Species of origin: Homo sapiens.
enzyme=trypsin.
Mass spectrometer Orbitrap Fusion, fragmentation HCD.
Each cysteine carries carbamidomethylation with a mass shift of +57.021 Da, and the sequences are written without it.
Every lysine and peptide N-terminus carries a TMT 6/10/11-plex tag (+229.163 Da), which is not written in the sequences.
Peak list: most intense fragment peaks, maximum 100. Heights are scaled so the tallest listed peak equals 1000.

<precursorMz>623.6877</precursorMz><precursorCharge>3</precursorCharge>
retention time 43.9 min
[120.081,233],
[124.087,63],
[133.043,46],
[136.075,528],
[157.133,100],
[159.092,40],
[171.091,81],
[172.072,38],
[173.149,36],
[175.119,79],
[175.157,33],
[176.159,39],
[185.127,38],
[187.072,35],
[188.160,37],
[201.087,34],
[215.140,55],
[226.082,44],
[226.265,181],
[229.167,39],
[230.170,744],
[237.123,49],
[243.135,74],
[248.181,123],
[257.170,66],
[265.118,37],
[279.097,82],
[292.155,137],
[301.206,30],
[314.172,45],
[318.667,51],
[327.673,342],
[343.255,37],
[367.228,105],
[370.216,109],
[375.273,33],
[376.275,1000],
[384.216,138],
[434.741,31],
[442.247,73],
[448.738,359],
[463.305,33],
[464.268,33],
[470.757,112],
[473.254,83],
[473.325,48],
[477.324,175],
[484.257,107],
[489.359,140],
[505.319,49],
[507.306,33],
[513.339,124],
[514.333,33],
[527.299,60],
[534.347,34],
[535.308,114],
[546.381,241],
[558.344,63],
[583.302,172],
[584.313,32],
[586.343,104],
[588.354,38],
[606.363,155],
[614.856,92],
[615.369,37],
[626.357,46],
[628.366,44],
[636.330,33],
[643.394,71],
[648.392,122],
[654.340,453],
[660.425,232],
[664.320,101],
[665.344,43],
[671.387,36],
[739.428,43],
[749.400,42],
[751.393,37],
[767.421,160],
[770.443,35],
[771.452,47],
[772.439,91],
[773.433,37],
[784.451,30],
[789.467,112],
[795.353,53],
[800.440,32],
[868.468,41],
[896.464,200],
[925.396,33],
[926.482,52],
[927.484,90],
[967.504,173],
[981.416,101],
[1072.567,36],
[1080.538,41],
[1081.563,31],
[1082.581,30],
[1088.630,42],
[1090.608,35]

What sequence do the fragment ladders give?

The 3+ precursor ion, m/z 623.6877, has neutral mass 1868.041 Da.

Starting from water plus a proton (19.018), the y series reads from the C-terminus:
y1 376.275: +357.257 = K(+229.16)
y2 489.359: +113.084 = L/I
y3 546.381: +57.022 = G
y4 660.425: +114.044 = N
y5 789.467: +129.042 = E
From the last y ion up to MH+: 1079.58 = a gap of unknown composition

In the b series, reading runs from the N-terminus and begins at a proton (1.007):
b1 367.228: +366.221 = H with the terminal +229.16
b3 583.302: +216.074 = possibly D + T, or E + S (order not shown)
b4 654.340: +71.038 = A
b5 767.421: +113.081 = L/I
b6 896.464: +129.043 = E
b7 967.504: +71.040 = A

Given the precursor mass, the b ion at 967.504 and the y ion at 789.467 break bonds that are 113.08 apart: L/I

Reading, N- to C-terminus: H(216.074 Da)ALEALENGLK (unresolved stretches are given as masses). Read L as L or I.

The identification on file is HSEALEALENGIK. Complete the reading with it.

Gap 216.074 -> SE (216.075)
Peptide mass: 1868.041 Da (calculated).

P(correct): 99%
Fragment assignments: internal-AL-CO at 157.133; internal-NG at 172.072; internal-AL at 185.127; internal-EA at 201.087; internal-LE-CO at 215.140; cleaved tag at 230.170; internal-LE at 243.135; b3++ at 292.155; internal-EAL at 314.172; b4-H2O++ at 318.667; b4++ at 327.673; b1 at 367.228; y1 at 376.275; b5++ at 384.216; b6++ at 448.738; b7++ at 484.257; y2 at 489.359; y3 at 546.381; b3 at 583.302; b4-H2O at 636.330; y4-NH3 at 643.394; b4 at 654.340; y4 at 660.425; a5 at 739.428; b5 at 767.421; y5-H2O at 771.452; y5-NH3 at 772.439; y5 at 789.467; a6 at 868.468; b6 at 896.464; b7 at 967.504